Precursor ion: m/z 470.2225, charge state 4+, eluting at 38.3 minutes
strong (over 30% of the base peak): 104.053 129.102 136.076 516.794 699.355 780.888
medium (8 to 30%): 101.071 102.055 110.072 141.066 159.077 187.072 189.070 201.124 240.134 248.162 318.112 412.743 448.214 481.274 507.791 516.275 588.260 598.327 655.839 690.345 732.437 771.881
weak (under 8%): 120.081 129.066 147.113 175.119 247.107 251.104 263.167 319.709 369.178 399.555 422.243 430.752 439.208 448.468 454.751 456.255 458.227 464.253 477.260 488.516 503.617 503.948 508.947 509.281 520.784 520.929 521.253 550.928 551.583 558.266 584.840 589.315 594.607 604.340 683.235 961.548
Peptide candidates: {"MGEYSDYATQKARETK": "very strong"}
Mods: none
Theoretical neutral mass: 1876.8625 Da
Precursor mass error: -0.9 ppm
Share of listed intensity explained: 71%
Bond coverage: 12 of 15
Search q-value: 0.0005
Precursor neutral mass: 1876.861 Da
Residues the ladder does not order: M1-G2, A12-E14
Fragment annotation:
- 147.113: y1
- 248.162: y2
- 604.340: y5
- 732.437: y6
- 430.752: y7++
- 961.548: y8
- 481.274: y8++
- 516.794: y9++
- 598.327: y10++
- 655.839: y11++
- 699.355: y12++
- 780.888: y13++
- 520.929: y13+++
- 189.070: b2
- 318.112: b3
- 683.235: b6
- 129.102: y1-H2O
- 516.275: y4-NH3
- 507.791: y9-H2O++
- 589.315: y10-H2O++
- 690.345: y12-H2O++
- 771.881: y13-H2O++
- 159.077: internal GE-CO
- 187.072: internal GE
- 251.104: internal YS
- 101.071: immonium Q
- 102.055: immonium E
- 104.053: immonium M
- 136.076: immonium Y

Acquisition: Sample details: material: tempeh; extract: SDS lysate, S-Trap tryptic peptides. Digestion of the proteins employed trypsin. Mass spectrometer: Orbitrap Exploris 480. Fragmentation method: HCD.